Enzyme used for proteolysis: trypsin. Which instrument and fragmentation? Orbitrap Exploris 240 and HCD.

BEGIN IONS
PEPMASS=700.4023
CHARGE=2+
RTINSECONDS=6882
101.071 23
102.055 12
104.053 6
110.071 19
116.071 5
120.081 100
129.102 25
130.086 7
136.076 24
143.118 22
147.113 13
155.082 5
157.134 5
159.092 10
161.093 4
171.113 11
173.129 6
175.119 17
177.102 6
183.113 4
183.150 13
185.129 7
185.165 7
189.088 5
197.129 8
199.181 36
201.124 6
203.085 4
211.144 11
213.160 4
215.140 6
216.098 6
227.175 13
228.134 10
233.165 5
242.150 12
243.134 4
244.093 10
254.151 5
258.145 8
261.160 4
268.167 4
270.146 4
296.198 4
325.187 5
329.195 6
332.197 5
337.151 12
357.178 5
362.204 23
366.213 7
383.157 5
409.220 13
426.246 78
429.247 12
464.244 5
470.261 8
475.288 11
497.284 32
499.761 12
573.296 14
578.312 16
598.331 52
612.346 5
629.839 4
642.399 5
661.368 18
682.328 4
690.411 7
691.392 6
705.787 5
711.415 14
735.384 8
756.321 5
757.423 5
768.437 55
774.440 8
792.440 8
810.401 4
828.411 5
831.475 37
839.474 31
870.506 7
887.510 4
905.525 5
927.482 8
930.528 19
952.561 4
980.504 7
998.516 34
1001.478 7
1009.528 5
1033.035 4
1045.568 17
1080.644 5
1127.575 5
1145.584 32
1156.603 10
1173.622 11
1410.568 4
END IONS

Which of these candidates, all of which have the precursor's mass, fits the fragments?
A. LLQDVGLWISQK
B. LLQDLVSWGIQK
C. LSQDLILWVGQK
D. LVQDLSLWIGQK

The answer is A.

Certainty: confident, 99%
Matched peaks: [(831.475, "y7"), (199.181, "a2"), (129.102, "y1-H2O"), (362.204, "y3"), (101.071, "imm. Q"), (930.528, "y8"), (661.368, "y5"), (1045.568, "y9"), (578.312, "y10-H2O++"), (147.113, "y1"), (227.175, "b2"), (1173.622, "y10"), (475.288, "y4"), (159.092, "imm. W"), (1156.603, "y10-NH3"), (470.261, "b4"), (774.440, "y6"), (258.145, "y2-NH3"), (130.086, "y1-NH3"), (691.392, "p-H2O++"), (757.423, "y6-NH3"), (357.178, "internal LQD")]